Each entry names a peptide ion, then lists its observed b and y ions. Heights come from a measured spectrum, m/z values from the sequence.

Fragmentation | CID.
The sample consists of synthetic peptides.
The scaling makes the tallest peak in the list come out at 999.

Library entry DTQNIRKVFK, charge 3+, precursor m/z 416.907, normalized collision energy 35
147.113	26	y1
197.128	3	y3²⁺
217.082	136	b2
261.176	5	y4²⁺
294.181	33	y2
339.227	55	y5²⁺
345.140	27	b3
364.688	16	b6²⁺
393.250	74	y3
395.769	141	y6²⁺
428.735	4	b7²⁺
452.790	389	y7²⁺
459.183	13	b4
478.270	34	b8²⁺
516.819	999	y8²⁺
521.345	30	y4
551.804	118	b9²⁺
567.343	126	y9²⁺
572.267	229	b5
677.446	1	y5
728.369	5	b6
790.530	1	y6
856.464	1	b7
904.573	10	y7

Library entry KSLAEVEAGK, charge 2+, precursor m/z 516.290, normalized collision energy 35
147.113	13	y1
204.134	56	y2
216.134	37	b2
252.145	4	y5²⁺
265.153	7	b5²⁺
275.171	384	y3
314.687	13	b6²⁺
329.218	34	b3
352.185	6	y7²⁺
379.208	4	b7²⁺
400.255	60	b4
404.214	58	y4
408.727	45	y8²⁺
414.727	19	b8²⁺
443.237	27	b9²⁺
452.243	38	y9²⁺
503.282	152	y5
529.298	38	b5
628.366	52	b6
632.325	143	y6
703.362	236	y7
757.409	398	b7
816.446	312	y8
828.446	78	b8
885.468	201	b9
903.478	999	y9

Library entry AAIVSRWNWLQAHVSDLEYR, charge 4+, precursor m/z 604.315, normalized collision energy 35
175.119	1	y1
256.166	39	b3
299.687	3	b6²⁺
338.182	21	y2
340.170	1	y8³⁺
348.172	1	y5²⁺
355.234	21	b4
391.688	1	y6²⁺
392.727	4	b7²⁺
406.535	1	y10³⁺
441.222	4	y7²⁺
442.266	6	b5
444.230	7	y11³⁺
449.748	16	b8²⁺
467.225	5	y3
506.256	12	y12³⁺
509.751	6	y8²⁺
511.941	1	b13³⁺
542.788	37	b9²⁺
544.271	15	y13³⁺
545.270	16	y9²⁺
573.974	1	b15³⁺
580.309	10	y4
598.367	10	b6
599.330	2	b10²⁺
609.299	7	y10²⁺
650.011	1	b17³⁺
658.331	41	y15³⁺
663.359	3	b11²⁺
665.841	98	y11²⁺
693.025	4	b18³⁺
695.336	6	y5
698.878	1	b12²⁺
720.364	548	y17³⁺
758.881	999	y12²⁺
781.738	10	y19³⁺
782.368	50	y6
784.446	5	b7
815.902	22	y13²⁺
816.942	7	b14²⁺
881.436	4	y7
898.489	6	b8
908.942	13	y14²⁺
917.971	6	b16²⁺
974.513	1	b17²⁺
1018.495	2	y8
1084.569	3	b9
1089.532	1	y9
1197.653	1	b10
1217.591	1	y10

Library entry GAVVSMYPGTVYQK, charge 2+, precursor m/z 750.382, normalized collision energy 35
228.134	22	b3
275.171	14	y2
327.203	53	b4
396.716	5	y7²⁺
414.235	39	b5
438.235	134	y3
537.303	64	y4
543.768	1	y9²⁺
545.275	154	b6
587.284	14	y10²⁺
636.818	134	y11²⁺
638.351	25	y5
686.352	17	y12²⁺
695.372	38	y6
708.339	533	b7
792.425	999	y7
805.391	21	b8
862.413	14	b9
955.488	631	y8
963.460	55	b10
1062.529	122	b11
1086.529	166	y9
1173.561	305	y10
1225.592	51	b12
1272.629	48	y11
1353.651	62	b13
1371.698	1	y12

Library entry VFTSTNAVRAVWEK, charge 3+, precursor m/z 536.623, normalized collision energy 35
247.144	144	b2
276.155	3	y2
281.155	2	y4²⁺
348.192	24	b3
394.724	9	y6²⁺
435.224	6	b4
444.259	11	y7²⁺
462.235	9	y3
479.777	12	y8²⁺
488.764	8	b9²⁺
524.283	15	b10²⁺
536.799	1	y9²⁺
561.303	4	y4
573.817	6	b11²⁺
587.322	46	y10²⁺
630.838	114	y11²⁺
632.340	12	y5
650.314	3	b6
666.857	7	b12²⁺
681.362	999	y12²⁺
721.352	3	b7
731.378	24	b13²⁺
754.896	74	y13²⁺
788.441	2	y6
820.420	2	b8
887.510	3	y7
958.547	2	y8
976.521	1	b9
1047.558	1	b10
1146.627	1	b11

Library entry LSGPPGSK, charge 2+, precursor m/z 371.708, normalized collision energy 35
147.113	75	y1
201.123	405	b2
234.145	4	y2
243.140	37	y5²⁺
258.145	43	b3
271.650	50	y6²⁺
291.166	36	y3
315.166	46	y7²⁺
355.198	46	b4
388.219	24	y4
452.250	8	b5
485.272	72	y5
509.272	5	b6
542.293	999	y6
596.304	21	b7
629.325	298	y7

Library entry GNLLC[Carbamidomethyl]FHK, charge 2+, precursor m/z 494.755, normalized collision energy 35
147.113	40	y1
172.072	319	b2
284.172	72	y2
285.156	473	b3
296.139	3	y4²⁺
398.240	81	b4
409.223	562	y6²⁺
431.240	174	y3
466.245	127	y7²⁺
558.270	39	b5
591.271	876	y4
704.355	999	y5
705.339	231	b6
817.439	262	y6
842.398	287	b7
931.482	1	y7

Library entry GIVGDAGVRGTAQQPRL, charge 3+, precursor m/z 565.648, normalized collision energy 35
171.113	30	b2
257.161	3	y4²⁺
270.181	42	b3
288.203	1	y2
321.190	6	y5²⁺
327.203	13	b4
356.709	18	y6²⁺
385.256	44	y3
407.233	3	y7²⁺
413.233	19	b9²⁺
435.743	7	y8²⁺
441.743	3	b10²⁺
442.230	21	b5
492.267	26	b11²⁺
513.267	84	b6
513.314	84	y4
527.786	39	b12²⁺
591.815	99	b13²⁺
591.839	99	y11²⁺
627.357	107	y12²⁺
641.373	29	y5
655.844	76	b14²⁺
669.357	10	b8
684.871	102	y13²⁺
704.371	34	b15²⁺
712.410	22	y6
713.381	749	y14²⁺
762.916	999	y15²⁺
782.421	77	b16²⁺
813.458	2	y7
825.458	3	b9
870.479	23	y8
882.479	3	b10
983.527	4	b11
1054.564	2	b12
1182.623	1	b13
1182.670	1	y11

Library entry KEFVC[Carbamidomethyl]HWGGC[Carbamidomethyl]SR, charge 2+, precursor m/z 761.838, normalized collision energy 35
258.145	78	b2
262.151	31	y2
361.656	5	y6²⁺
401.189	23	b6²⁺
405.213	70	b3
422.182	96	y3
430.185	57	y7²⁺
479.203	175	y4
494.229	25	b7²⁺
504.282	161	b4
510.200	112	y8²⁺
522.740	14	b8²⁺
536.225	809	y5
551.250	51	b9²⁺
559.735	107	y9²⁺
631.266	34	b10²⁺
633.269	856	y10²⁺
664.312	124	b5
674.782	72	b11²⁺
697.790	957	y11²⁺
722.304	960	y6
801.371	355	b6
859.363	712	y7
987.451	380	b7
1019.393	999	y8
1044.472	94	b8
1101.493	628	b9
1118.462	351	y9
1261.524	38	b10
1265.530	239	y10
1348.556	35	b11
1394.573	123	y11

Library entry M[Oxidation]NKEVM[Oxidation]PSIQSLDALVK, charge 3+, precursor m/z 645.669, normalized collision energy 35
246.181	31	y2
260.115	5	b4²⁺
262.086	18	b2
273.168	5	y5²⁺
309.649	5	b5²⁺
359.265	32	y3
373.226	12	y7²⁺
383.167	227	b6²⁺
390.181	5	b3
430.302	60	y4
431.694	48	b7²⁺
437.256	77	y8²⁺
475.210	294	b8²⁺
493.798	60	y9²⁺
519.223	37	b4
531.752	247	b9²⁺
537.314	10	y10²⁺
545.329	126	y5
585.840	999	y11²⁺
595.781	337	b10²⁺
618.292	241	b5
639.297	22	b11²⁺
658.413	164	y6
659.358	163	y12²⁺
695.839	65	b12²⁺
745.445	540	y7
753.352	62	b13²⁺
765.327	569	b6
773.413	19	y14²⁺
788.871	31	b14²⁺
837.461	66	y15²⁺
845.413	136	b15²⁺
873.504	804	y8
894.947	211	b16²⁺
949.412	69	b8
986.588	236	y9
1062.496	85	b9
1073.620	18	y10
1170.673	164	y11
1190.554	5	b10
1545.819	1	y14